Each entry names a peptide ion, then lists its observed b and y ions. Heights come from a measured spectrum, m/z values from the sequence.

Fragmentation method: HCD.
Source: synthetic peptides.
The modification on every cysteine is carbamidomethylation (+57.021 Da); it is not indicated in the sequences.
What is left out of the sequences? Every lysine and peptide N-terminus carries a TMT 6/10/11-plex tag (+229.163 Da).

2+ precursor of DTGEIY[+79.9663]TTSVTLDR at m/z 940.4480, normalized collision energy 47
MZ:175.119 | i:999 | annotation:y1
MZ:290.146 | i:110 | annotation:y2
MZ:345.197 | i:579 | annotation:b1
MZ:403.230 | i:90 | annotation:y3
MZ:446.245 | i:160 | annotation:b2
MZ:503.266 | i:190 | annotation:b3
MZ:504.278 | i:130 | annotation:y4
MZ:603.346 | i:50 | annotation:y5
MZ:632.309 | i:759 | annotation:b4
MZ:690.378 | i:60 | annotation:y6
MZ:745.393 | i:350 | annotation:b5
MZ:791.426 | i:40 | annotation:y7
MZ:892.473 | i:30 | annotation:y8
MZ:988.423 | i:60 | annotation:b6
MZ:1135.503 | i:10 | annotation:y9

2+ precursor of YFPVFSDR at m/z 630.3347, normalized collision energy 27
MZ:175.119 | i:999 | annotation:y1
MZ:290.146 | i:20 | annotation:y2
MZ:377.178 | i:20 | annotation:y3
MZ:393.234 | i:330 | annotation:b1
MZ:524.246 | i:20 | annotation:y4
MZ:540.302 | i:290 | annotation:b2
MZ:720.367 | i:130 | annotation:y6
MZ:736.423 | i:100 | annotation:b4
MZ:867.436 | i:90 | annotation:y7
MZ:883.492 | i:60 | annotation:b5
MZ:970.524 | i:20 | annotation:b6
MZ:1085.551 | i:180 | annotation:b7

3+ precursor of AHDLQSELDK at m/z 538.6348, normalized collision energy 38
MZ:219.637 | i:220 | annotation:b2 2+
MZ:277.150 | i:999 | annotation:b3 2+
MZ:301.207 | i:80 | annotation:b1
MZ:302.697 | i:20 | annotation:y3 2+
MZ:333.692 | i:320 | annotation:b4 2+
MZ:376.276 | i:629 | annotation:y1
MZ:397.722 | i:390 | annotation:b5 2+
MZ:410.734 | i:10 | annotation:y5 2+
MZ:438.266 | i:160 | annotation:b2
MZ:441.238 | i:100 | annotation:b6 2+
MZ:491.303 | i:609 | annotation:y2
MZ:505.759 | i:40 | annotation:b7 2+
MZ:553.293 | i:739 | annotation:b3
MZ:604.387 | i:380 | annotation:y3
MZ:666.377 | i:320 | annotation:b4
MZ:733.429 | i:120 | annotation:y4
MZ:794.436 | i:50 | annotation:b5
MZ:820.461 | i:240 | annotation:y5
MZ:948.520 | i:20 | annotation:y6
MZ:1010.510 | i:10 | annotation:b7

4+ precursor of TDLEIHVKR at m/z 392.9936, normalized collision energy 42
MZ:175.119 | i:180 | annotation:y1
MZ:256.840 | i:80 | annotation:y4 3+
MZ:266.692 | i:40 | annotation:y2 2+
MZ:316.226 | i:160 | annotation:y3 2+
MZ:331.218 | i:140 | annotation:b1
MZ:384.756 | i:270 | annotation:y4 2+
MZ:441.298 | i:120 | annotation:y5 2+
MZ:446.245 | i:999 | annotation:b2
MZ:505.819 | i:50 | annotation:y6 2+
MZ:559.329 | i:130 | annotation:b3
MZ:688.371 | i:70 | annotation:b4

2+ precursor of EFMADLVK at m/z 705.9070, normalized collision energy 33
MZ:359.213 | i:839 | annotation:b1
MZ:376.276 | i:999 | annotation:y1
MZ:475.344 | i:280 | annotation:y2
MZ:506.281 | i:360 | annotation:b2
MZ:588.428 | i:729 | annotation:y3
MZ:637.322 | i:260 | annotation:b3
MZ:703.455 | i:170 | annotation:y4
MZ:708.359 | i:140 | annotation:b4
MZ:774.492 | i:180 | annotation:y5
MZ:823.386 | i:519 | annotation:b5
MZ:905.533 | i:110 | annotation:y6
MZ:936.470 | i:170 | annotation:b6
MZ:1035.538 | i:150 | annotation:b7
MZ:1052.601 | i:150 | annotation:y7

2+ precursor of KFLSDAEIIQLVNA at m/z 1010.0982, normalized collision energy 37
MZ:204.098 | i:30 | annotation:y2
MZ:587.428 | i:40 | annotation:b1
MZ:625.363 | i:999 | annotation:b7 2+
MZ:681.905 | i:579 | annotation:b8 2+
MZ:734.497 | i:20 | annotation:b2
MZ:738.447 | i:170 | annotation:b9 2+
MZ:802.477 | i:100 | annotation:b10 2+
MZ:847.581 | i:20 | annotation:b3
MZ:1049.640 | i:50 | annotation:b5
MZ:1120.677 | i:20 | annotation:b6
MZ:1249.719 | i:100 | annotation:b7
MZ:1362.803 | i:50 | annotation:b8
MZ:1475.887 | i:20 | annotation:b9

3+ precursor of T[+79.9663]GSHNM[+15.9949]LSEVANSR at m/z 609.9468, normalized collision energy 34
MZ:175.119 | i:100 | annotation:y1
MZ:262.151 | i:40 | annotation:y2
MZ:346.652 | i:210 | annotation:b4 2+
MZ:376.194 | i:80 | annotation:y3
MZ:403.673 | i:869 | annotation:b5 2+
MZ:411.184 | i:70 | annotation:b1
MZ:447.231 | i:350 | annotation:y4
MZ:477.191 | i:659 | annotation:b6 2+
MZ:533.733 | i:110 | annotation:b7 2+
MZ:546.299 | i:390 | annotation:y5
MZ:555.238 | i:80 | annotation:b3
MZ:637.301 | i:40 | annotation:y11 2+
MZ:641.770 | i:70 | annotation:b9 2+
MZ:675.342 | i:400 | annotation:y6
MZ:691.305 | i:40 | annotation:b10 2+
MZ:692.297 | i:90 | annotation:b4
MZ:709.328 | i:50 | annotation:y13 2+
MZ:762.374 | i:999 | annotation:y7
MZ:806.340 | i:30 | annotation:b5
MZ:875.458 | i:390 | annotation:y8
MZ:1022.494 | i:70 | annotation:y9
MZ:1136.536 | i:20 | annotation:y10

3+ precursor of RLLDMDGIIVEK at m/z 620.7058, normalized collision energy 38
MZ:193.639 | i:20 | annotation:b1 2+
MZ:302.697 | i:20 | annotation:y3 2+
MZ:306.723 | i:20 | annotation:b3 2+
MZ:364.237 | i:539 | annotation:b4 2+
MZ:376.276 | i:589 | annotation:y1
MZ:386.271 | i:40 | annotation:b1
MZ:429.757 | i:20 | annotation:b5 2+
MZ:487.271 | i:669 | annotation:b6 2+
MZ:499.355 | i:20 | annotation:b2
MZ:505.318 | i:809 | annotation:y2
MZ:515.781 | i:729 | annotation:b7 2+
MZ:572.323 | i:529 | annotation:b8 2+
MZ:604.387 | i:999 | annotation:y3
MZ:628.865 | i:320 | annotation:b9 2+
MZ:678.400 | i:60 | annotation:b10 2+
MZ:717.471 | i:460 | annotation:y4
MZ:727.466 | i:120 | annotation:b4
MZ:742.921 | i:20 | annotation:b11 2+
MZ:887.576 | i:110 | annotation:y6
MZ:973.534 | i:120 | annotation:b6
MZ:1002.603 | i:20 | annotation:y7
MZ:1030.555 | i:310 | annotation:b7
MZ:1133.644 | i:40 | annotation:y8
MZ:1143.639 | i:180 | annotation:b8
MZ:1256.723 | i:40 | annotation:b9

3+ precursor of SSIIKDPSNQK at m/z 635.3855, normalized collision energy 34
MZ:317.202 | i:20 | annotation:b1
MZ:376.276 | i:30 | annotation:y1
MZ:401.735 | i:10 | annotation:y5 2+
MZ:404.234 | i:20 | annotation:b2
MZ:494.334 | i:40 | annotation:b5 2+
MZ:504.334 | i:20 | annotation:y2
MZ:517.318 | i:20 | annotation:b3
MZ:551.847 | i:999 | annotation:b6 2+
MZ:618.377 | i:20 | annotation:y3
MZ:630.402 | i:40 | annotation:b4
MZ:637.877 | i:30 | annotation:y7 2+
MZ:643.890 | i:10 | annotation:b8 2+
MZ:694.419 | i:20 | annotation:y8 2+
MZ:700.911 | i:10 | annotation:b9 2+
MZ:705.409 | i:10 | annotation:y4
MZ:750.961 | i:10 | annotation:y9 2+
MZ:764.940 | i:10 | annotation:b10 2+
MZ:794.477 | i:20 | annotation:y10 2+
MZ:802.462 | i:370 | annotation:y5
MZ:917.489 | i:10 | annotation:y6
MZ:1102.687 | i:20 | annotation:b6

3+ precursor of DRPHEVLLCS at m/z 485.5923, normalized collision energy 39
MZ:106.050 | i:150 | annotation:y1
MZ:266.081 | i:130 | annotation:y2
MZ:345.197 | i:80 | annotation:b1
MZ:368.209 | i:80 | annotation:b4 2+
MZ:432.730 | i:779 | annotation:b5 2+
MZ:482.264 | i:999 | annotation:b6 2+
MZ:501.298 | i:20 | annotation:b2
MZ:538.806 | i:849 | annotation:b7 2+
MZ:595.348 | i:130 | annotation:b8 2+
MZ:864.453 | i:30 | annotation:b5
MZ:963.521 | i:30 | annotation:b6
MZ:1076.605 | i:30 | annotation:b7